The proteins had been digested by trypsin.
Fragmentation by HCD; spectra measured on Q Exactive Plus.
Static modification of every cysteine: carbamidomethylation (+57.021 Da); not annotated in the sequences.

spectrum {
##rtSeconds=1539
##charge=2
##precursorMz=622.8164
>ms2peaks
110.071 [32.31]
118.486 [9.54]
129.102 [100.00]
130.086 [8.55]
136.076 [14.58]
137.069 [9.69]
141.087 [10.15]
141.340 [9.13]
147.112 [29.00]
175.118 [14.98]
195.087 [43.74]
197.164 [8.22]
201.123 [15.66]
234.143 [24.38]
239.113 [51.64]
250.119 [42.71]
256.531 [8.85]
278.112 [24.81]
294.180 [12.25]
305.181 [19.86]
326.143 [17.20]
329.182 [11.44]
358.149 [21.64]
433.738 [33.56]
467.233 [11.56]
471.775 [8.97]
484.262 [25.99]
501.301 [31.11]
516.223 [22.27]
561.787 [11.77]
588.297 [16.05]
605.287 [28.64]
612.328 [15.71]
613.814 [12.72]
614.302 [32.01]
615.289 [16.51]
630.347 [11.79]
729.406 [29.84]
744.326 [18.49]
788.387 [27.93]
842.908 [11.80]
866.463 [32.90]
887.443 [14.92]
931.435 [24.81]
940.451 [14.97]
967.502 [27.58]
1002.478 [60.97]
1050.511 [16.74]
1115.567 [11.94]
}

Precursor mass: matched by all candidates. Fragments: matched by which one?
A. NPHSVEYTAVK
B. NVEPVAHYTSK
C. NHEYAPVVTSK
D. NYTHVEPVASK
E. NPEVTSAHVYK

Candidate D: NYTHVEPVASK.

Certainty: very high, 99%
Assignments:
- H immonium, 110.07
- y1-18, 129.10
- y1-17, 130.09
- Y immonium, 136.08
- y1, 147.11
- y2, 234.14
- int TH, 239.11
- a2, 250.12
- b2, 278.11
- y3, 305.18
- y8(2+), 433.74
- y9(2+), 484.26
- y5, 501.30
- b4, 516.22
- y6-18, 612.33
- precursor-18(2+), 613.81
- precursor-17(2+), 614.30
- b5, 615.29
- y6, 630.35
- y7, 729.41
- b6, 744.33
- y8, 866.46
- b8, 940.45
- y9, 967.50